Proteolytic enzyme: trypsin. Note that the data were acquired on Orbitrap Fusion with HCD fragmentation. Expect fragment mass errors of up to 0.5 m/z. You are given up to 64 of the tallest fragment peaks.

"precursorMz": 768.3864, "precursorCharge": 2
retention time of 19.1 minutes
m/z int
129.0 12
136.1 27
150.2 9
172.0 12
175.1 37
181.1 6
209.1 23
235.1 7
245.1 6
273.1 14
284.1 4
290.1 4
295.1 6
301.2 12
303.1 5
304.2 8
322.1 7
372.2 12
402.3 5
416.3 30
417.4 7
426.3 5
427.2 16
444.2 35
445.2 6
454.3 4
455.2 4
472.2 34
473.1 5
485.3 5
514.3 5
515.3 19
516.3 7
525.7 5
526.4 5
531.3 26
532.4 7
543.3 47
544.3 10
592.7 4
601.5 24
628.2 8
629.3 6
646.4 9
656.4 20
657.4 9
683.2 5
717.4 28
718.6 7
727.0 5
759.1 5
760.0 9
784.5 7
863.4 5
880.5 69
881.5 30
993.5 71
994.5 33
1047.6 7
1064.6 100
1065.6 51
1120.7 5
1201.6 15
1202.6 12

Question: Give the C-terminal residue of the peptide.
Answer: R = arginine.

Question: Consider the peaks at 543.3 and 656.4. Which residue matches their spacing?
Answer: The distance between the peaks is 113.1, which fits the residue mass of leucine or isoleucine (L/I), 113.1.

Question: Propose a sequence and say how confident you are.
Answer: GNYHAIYADDLKR (very strong, 99%)

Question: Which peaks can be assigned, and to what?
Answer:
| m/z | ion |
|---|---|
| 136.1 | imm. Y |
| 172.0 | b2 |
| 175.1 | y1 |
| 303.1 | y2 |
| 416.3 | y3 |
| 417.4 | y3 M+1 |
| 444.2 | a4 |
| 454.3 | b4-H2O |
| 472.2 | b4 |
| 473.1 | b4 M+1 |
| 514.3 | y4-NH3 |
| 515.3 | a5 |
| 526.4 | b5-NH3 |
| 531.3 | y4 |
| 532.4 | y4 M+1 |
| 543.3 | b5 |
| 544.3 | b5 M+1 |
| 601.5 | y10 2+ |
| 646.4 | y5 |
| 656.4 | b6 |
| 657.4 | b6 M+1 |
| 717.4 | y6 |
| 718.6 | y6 M+1 |
| 863.4 | y7-NH3 |
| 880.5 | y7 |
| 881.5 | y7 M+1 |
| 993.5 | y8 |
| 994.5 | y8 M+1 |
| 1047.6 | y9-NH3 |
| 1064.6 | y9 |
| 1065.6 | y9 M+1 |
| 1201.6 | y10 |
| 1202.6 | y10 M+1 |

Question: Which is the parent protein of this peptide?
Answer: Protein S100 (S100A8, C3S7K5), residues 24 to 36.